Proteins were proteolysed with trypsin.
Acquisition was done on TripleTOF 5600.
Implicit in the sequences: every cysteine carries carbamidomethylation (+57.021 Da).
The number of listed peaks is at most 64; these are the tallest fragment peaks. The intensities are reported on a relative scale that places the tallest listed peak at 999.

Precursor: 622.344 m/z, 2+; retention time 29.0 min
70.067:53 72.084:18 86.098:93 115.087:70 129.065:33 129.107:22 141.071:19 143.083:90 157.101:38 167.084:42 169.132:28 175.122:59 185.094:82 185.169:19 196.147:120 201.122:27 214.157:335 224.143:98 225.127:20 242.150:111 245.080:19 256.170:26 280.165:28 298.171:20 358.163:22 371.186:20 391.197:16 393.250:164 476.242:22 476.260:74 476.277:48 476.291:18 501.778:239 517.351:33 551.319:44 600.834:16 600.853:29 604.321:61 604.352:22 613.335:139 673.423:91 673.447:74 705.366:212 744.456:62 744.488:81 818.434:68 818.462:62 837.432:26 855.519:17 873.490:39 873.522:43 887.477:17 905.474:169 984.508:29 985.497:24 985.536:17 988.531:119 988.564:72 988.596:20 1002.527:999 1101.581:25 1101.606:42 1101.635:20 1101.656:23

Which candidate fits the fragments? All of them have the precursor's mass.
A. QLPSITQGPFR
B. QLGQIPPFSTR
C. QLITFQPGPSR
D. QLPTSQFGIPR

It is A, QLPSITQGPFR.

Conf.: 99%
Fragment ions:
mz,ion
1002.527,y9
214.157,a2
501.778,y9 2+
705.366,y6
905.474,y8
613.335,prec-H2O 2+
242.150,b2
224.143,b2-H2O
86.098,immonium L/I
185.094,int. PS
476.260,y4
818.462,y7
604.321,y5
175.122,y1
70.067,immonium P
984.508,y9-H2O
201.122,int. SI
985.497,y9-NH3
225.127,b2-NH3
887.477,y8-H2O